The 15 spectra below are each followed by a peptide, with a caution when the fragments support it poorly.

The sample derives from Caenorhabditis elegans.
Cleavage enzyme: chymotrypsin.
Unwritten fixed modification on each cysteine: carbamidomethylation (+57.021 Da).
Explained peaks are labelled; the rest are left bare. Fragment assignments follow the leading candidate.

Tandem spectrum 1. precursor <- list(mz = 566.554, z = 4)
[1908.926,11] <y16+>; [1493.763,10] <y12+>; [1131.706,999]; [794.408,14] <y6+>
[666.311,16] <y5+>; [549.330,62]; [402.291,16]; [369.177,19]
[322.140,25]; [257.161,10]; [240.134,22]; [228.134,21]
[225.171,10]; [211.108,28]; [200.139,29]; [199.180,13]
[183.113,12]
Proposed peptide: KLINDSVEKQVSQKDFQEK
Confidence: uncertain

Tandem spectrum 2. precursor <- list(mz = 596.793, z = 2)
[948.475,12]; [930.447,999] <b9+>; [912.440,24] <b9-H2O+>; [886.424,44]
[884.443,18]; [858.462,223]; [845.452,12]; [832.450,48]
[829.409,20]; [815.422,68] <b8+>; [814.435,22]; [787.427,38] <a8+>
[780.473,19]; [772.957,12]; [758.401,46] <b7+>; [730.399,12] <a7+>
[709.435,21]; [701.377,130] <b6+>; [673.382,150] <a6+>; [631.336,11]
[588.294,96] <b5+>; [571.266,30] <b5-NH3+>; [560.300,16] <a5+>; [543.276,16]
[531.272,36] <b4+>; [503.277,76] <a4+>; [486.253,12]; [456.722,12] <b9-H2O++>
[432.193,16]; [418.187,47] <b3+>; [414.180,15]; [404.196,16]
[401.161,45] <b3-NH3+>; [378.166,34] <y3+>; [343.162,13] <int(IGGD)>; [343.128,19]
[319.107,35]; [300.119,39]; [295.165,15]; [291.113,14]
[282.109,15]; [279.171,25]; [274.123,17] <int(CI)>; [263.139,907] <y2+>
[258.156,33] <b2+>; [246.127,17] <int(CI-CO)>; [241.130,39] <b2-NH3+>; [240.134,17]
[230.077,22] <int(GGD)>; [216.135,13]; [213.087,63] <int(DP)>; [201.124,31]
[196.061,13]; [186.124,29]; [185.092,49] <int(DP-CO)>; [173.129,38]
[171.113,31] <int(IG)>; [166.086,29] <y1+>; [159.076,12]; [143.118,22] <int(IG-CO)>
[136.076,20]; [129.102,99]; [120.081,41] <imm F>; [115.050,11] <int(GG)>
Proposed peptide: TRCIGIGGDPF
Confidence: secure
Formula: C51H81N15O16S
Cleavage: one end was not made by the enzyme
Residues the ladder does not order: T1-R2

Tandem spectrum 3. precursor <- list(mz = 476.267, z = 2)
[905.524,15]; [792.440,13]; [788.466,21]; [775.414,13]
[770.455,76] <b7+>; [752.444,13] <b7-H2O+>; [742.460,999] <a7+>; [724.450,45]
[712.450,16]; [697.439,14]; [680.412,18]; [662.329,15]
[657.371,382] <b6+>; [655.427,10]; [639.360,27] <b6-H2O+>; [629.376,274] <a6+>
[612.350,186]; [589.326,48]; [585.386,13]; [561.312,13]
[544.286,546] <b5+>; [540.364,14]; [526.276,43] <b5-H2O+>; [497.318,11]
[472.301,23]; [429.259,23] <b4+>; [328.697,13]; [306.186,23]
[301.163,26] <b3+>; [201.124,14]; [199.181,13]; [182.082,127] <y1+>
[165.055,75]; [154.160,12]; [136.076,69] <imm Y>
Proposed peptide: SGRKDILY
Confidence: secure
Formula: C42H70N12O13
Cleavage: one end was not made by the enzyme
Residues the ladder does not order: S1-R3

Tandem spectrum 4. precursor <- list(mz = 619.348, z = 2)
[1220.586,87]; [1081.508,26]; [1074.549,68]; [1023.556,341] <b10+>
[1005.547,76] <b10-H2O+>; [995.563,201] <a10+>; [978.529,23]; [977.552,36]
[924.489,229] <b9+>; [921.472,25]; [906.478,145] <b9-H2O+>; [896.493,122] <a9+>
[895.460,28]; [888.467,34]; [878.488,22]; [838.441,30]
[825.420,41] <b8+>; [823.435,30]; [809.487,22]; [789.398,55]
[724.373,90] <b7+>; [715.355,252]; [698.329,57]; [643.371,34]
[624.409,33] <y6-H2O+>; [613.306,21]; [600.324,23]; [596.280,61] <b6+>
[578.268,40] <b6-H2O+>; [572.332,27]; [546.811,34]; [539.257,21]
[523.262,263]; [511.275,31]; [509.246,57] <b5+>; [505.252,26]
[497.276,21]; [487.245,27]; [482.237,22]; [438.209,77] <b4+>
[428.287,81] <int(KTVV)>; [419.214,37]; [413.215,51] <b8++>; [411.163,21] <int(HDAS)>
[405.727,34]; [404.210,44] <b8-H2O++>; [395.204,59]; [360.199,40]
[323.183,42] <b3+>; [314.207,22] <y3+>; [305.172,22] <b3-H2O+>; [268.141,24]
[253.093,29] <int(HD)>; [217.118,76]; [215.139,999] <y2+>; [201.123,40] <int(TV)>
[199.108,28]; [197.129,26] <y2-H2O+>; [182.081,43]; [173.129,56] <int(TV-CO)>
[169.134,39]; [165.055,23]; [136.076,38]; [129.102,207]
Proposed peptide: KGHDASKTVVPV
Confidence: secure
Formula: C54H92N16O17
Cleavage: one end was not made by the enzyme
Residues the ladder does not order: K1-H3, P11-V12

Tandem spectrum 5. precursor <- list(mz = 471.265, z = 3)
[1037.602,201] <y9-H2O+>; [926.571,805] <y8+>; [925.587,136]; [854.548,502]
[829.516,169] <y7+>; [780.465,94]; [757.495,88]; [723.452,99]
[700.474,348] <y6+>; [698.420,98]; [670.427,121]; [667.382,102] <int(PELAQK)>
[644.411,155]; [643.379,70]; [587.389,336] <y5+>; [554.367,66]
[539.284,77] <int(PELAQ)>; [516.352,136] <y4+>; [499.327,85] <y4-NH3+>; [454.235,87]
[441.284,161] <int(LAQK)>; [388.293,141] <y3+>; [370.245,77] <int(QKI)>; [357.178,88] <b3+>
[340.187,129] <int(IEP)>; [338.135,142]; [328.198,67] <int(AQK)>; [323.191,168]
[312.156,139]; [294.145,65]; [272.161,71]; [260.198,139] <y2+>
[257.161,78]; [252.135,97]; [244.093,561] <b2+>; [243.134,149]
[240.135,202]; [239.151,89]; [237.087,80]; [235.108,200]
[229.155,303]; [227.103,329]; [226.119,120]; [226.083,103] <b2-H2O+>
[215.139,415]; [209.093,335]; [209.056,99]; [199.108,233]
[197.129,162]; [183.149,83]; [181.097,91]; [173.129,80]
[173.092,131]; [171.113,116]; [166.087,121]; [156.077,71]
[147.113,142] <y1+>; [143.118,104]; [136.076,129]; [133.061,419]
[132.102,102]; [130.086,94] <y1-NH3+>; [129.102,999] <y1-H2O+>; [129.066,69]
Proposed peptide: DQIEPELAQKIK
Confidence: secure
Formula: C62H106N16O21
Cleavage: one end was not made by the enzyme
Residues the ladder does not order: D1-Q2

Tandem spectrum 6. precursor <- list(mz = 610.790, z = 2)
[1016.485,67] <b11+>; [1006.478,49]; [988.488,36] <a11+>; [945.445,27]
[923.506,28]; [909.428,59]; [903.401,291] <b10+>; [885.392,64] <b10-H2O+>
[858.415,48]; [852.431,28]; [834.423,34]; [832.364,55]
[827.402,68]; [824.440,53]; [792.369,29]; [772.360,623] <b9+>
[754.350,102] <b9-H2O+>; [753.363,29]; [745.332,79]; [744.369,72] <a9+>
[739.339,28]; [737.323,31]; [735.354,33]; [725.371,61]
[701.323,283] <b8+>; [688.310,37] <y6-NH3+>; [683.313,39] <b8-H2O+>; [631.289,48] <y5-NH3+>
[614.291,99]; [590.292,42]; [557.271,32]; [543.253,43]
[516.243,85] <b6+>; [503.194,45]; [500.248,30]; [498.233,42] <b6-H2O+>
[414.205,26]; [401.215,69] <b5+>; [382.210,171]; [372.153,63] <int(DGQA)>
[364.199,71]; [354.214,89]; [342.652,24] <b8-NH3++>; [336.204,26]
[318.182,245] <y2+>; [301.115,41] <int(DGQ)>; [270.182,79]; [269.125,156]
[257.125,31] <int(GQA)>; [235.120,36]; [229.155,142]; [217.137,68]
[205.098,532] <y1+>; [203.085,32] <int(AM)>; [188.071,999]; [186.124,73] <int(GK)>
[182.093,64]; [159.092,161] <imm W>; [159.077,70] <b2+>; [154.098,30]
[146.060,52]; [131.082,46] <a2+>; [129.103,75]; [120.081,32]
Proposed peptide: ASGGKDGQAMLW
Confidence: secure
Formula: C52H81N15O17S
Cleavage: one end was not made by the enzyme
Residues the ladder does not order: A1-S2, G3-K5, G7-Q8

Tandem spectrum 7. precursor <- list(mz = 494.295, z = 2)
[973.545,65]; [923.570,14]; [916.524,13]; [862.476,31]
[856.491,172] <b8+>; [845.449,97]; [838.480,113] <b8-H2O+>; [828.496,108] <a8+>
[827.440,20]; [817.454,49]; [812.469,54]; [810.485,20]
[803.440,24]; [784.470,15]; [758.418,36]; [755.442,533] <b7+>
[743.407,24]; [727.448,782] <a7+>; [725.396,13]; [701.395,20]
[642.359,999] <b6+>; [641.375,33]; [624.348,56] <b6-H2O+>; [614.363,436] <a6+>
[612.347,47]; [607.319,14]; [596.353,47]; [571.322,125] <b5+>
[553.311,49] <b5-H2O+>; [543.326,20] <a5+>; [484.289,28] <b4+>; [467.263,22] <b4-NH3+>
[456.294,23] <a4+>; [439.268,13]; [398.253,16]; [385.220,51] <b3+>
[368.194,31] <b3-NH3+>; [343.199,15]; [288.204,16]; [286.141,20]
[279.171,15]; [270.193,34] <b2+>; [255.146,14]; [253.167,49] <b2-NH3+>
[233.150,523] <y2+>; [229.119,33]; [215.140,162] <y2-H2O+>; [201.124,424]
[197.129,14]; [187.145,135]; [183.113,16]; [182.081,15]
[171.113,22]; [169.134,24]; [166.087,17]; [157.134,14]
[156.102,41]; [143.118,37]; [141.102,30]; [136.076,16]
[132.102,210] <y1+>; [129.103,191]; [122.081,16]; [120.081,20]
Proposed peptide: LRDVSAITL
Confidence: secure
Formula: C43H78N12O14
Residues the ladder does not order: L1-R2

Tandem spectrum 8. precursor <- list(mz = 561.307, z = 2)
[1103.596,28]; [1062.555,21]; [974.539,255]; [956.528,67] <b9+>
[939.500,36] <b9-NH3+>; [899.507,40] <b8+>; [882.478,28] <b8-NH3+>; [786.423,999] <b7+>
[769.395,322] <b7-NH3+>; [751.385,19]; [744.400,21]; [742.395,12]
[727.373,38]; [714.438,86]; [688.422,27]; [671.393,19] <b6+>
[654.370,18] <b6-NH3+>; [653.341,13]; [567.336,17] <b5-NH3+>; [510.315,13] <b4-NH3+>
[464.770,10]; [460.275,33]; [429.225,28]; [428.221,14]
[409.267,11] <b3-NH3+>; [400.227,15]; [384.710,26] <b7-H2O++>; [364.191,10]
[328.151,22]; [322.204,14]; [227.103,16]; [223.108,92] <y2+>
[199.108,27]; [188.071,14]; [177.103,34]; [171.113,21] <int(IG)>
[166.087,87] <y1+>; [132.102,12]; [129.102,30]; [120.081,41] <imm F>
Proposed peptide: RRITGSDIGF
Confidence: probable
Formula: C48H80N16O15
Residues the ladder does not order: R1-S6

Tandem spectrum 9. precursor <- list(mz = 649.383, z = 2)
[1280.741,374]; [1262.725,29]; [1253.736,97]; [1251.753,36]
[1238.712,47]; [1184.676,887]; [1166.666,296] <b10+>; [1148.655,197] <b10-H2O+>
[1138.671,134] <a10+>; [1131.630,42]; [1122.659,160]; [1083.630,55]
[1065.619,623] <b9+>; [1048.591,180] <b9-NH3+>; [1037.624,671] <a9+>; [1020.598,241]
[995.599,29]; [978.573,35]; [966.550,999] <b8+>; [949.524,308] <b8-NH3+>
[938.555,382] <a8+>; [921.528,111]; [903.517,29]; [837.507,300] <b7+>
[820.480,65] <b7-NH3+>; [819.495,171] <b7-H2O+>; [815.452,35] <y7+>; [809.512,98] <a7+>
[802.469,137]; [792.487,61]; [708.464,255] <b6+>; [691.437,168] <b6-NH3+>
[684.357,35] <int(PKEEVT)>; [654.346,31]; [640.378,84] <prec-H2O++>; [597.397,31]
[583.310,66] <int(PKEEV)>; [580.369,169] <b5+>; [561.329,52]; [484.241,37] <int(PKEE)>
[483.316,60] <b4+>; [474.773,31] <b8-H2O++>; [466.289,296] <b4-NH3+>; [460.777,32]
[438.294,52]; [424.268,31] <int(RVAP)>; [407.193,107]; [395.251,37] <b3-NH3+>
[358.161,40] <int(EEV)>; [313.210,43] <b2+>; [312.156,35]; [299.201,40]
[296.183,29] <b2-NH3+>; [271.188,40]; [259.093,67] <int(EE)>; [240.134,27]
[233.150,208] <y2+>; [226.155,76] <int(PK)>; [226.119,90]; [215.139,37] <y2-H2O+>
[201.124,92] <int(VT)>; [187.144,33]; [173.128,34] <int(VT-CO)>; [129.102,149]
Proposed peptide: RRVAPKEEVTL
Confidence: secure
Formula: C56H100N18O17
Cleavage: one end was not made by the enzyme
Residues the ladder does not order: V3-A4

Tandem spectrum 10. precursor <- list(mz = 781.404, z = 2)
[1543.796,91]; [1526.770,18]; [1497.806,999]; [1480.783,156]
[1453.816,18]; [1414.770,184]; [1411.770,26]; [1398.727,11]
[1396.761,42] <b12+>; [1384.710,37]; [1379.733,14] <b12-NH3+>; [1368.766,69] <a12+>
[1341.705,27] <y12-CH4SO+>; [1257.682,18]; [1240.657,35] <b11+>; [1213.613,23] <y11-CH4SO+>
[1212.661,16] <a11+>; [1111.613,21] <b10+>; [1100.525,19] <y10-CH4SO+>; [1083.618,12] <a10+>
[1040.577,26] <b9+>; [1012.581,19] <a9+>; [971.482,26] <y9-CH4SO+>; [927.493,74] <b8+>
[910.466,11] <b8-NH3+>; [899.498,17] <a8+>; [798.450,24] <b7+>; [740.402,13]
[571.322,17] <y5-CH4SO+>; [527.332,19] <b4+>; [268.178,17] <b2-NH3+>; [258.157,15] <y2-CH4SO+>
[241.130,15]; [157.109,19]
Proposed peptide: RKIEAAEEIAERM(+15.99)
Confidence: probable
Formula: C64H112N20O23S
Cleavage: one end was not made by the enzyme
Residues the ladder does not order: R1-E4, A5-E7

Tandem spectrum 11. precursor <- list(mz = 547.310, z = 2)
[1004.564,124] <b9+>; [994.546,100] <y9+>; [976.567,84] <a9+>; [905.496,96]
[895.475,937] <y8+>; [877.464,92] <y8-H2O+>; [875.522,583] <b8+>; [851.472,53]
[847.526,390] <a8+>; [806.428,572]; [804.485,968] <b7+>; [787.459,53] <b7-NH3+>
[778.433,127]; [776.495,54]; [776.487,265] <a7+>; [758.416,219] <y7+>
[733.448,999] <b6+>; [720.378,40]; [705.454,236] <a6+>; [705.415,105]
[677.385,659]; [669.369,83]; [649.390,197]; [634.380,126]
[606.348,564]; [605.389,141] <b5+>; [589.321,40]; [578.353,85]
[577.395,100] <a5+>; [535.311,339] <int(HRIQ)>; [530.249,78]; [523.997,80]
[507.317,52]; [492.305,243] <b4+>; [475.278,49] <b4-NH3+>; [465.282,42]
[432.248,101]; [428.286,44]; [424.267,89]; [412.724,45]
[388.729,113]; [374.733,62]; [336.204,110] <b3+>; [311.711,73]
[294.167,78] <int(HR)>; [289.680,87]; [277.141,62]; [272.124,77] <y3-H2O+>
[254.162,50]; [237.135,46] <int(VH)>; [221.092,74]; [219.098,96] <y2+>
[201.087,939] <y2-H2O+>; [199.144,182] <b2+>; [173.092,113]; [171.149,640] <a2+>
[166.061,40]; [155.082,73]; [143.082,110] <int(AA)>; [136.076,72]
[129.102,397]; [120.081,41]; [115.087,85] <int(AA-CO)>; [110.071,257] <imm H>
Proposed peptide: VVHRIQAAEA
Confidence: secure
Formula: C47H80N16O14
Cleavage: one end was not made by the enzyme
Residues the ladder does not order: none

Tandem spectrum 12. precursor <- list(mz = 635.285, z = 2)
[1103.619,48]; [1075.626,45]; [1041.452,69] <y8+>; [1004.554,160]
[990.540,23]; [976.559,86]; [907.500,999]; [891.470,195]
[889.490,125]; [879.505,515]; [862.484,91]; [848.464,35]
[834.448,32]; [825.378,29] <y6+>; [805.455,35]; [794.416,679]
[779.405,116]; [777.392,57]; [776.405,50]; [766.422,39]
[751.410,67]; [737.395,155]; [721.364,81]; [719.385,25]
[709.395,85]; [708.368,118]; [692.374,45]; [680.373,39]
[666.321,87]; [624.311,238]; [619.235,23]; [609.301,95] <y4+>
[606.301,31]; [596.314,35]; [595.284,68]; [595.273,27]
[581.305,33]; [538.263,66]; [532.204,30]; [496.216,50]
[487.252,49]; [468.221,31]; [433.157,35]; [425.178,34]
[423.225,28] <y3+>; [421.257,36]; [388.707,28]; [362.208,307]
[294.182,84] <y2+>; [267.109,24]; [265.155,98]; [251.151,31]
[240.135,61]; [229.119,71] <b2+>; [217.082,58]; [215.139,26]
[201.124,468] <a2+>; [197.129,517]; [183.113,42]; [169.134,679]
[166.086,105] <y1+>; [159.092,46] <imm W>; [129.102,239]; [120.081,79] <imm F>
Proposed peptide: DLSETDWEKF
Confidence: favoured

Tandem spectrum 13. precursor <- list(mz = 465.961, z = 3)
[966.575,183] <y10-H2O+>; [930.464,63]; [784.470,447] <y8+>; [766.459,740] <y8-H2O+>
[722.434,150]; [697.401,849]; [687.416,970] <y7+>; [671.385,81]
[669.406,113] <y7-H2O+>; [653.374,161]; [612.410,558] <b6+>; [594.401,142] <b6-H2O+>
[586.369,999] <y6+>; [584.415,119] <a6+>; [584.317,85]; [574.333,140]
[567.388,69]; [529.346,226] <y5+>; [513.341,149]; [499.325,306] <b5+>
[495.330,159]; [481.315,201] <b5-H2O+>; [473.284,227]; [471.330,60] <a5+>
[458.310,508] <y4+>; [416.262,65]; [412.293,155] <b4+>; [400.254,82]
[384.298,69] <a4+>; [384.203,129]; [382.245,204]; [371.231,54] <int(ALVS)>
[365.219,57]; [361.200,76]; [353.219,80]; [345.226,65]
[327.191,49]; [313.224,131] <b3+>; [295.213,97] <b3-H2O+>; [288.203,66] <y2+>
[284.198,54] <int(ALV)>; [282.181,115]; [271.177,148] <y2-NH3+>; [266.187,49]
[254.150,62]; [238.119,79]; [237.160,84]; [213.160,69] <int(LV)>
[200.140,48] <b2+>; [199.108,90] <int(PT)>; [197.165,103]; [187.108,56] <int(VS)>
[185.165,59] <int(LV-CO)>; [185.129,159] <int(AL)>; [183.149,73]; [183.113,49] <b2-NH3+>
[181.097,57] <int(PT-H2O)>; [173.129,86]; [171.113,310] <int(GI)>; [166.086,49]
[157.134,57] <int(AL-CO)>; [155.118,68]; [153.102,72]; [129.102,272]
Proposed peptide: KALVSLPTGAGIRL
Confidence: secure
Formula: C63H114N18O17
Cleavage: one end was not made by the enzyme
Residues the ladder does not order: K1-A2, G11-I12, R13-L14

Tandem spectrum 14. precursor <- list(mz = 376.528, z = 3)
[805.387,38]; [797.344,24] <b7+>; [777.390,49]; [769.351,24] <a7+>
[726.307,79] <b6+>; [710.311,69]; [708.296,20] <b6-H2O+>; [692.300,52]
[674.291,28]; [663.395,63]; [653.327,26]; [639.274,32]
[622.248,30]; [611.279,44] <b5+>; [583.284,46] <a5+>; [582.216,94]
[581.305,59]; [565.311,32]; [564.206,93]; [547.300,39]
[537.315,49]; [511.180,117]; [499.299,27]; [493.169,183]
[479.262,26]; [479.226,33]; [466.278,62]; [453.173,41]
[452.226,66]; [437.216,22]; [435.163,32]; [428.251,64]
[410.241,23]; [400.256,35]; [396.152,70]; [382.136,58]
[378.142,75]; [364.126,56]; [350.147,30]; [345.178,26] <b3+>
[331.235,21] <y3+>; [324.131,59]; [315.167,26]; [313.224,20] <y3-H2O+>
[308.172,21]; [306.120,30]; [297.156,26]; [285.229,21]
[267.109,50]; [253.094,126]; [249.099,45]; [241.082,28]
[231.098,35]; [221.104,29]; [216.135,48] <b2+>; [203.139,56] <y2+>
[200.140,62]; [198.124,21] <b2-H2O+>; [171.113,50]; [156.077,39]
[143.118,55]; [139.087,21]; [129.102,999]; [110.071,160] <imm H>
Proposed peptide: SKEEHDAKIA
Confidence: probable
Formula: C47H78N14O18
Cleavage: one end was not made by the enzyme
Residues the ladder does not order: S1-K2, E4-H5, I9-A10

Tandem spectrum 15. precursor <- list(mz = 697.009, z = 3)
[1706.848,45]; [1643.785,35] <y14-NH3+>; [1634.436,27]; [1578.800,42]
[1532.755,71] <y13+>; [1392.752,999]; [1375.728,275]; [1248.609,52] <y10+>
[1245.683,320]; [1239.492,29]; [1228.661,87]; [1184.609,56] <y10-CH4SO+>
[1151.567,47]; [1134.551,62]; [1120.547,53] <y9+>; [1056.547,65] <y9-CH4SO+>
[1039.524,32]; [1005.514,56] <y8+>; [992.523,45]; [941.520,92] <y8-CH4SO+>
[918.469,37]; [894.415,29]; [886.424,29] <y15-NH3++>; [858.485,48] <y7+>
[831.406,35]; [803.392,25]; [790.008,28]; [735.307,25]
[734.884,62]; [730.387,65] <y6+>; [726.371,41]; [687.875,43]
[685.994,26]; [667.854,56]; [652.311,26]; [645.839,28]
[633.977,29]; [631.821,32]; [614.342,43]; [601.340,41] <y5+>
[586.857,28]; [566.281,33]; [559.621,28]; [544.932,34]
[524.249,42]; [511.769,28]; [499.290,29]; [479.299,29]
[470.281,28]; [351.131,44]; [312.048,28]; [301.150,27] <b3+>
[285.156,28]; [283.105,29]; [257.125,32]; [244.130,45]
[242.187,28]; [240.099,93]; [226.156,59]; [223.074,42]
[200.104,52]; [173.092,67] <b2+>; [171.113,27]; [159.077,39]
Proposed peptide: TAQQQGNLQDM(+15.99)KERQNAL
Confidence: probable
Formula: C83H141N29O32S
Cleavage: one end was not made by the enzyme
Residues the ladder does not order: T1-A2, G6-L8, R14-L18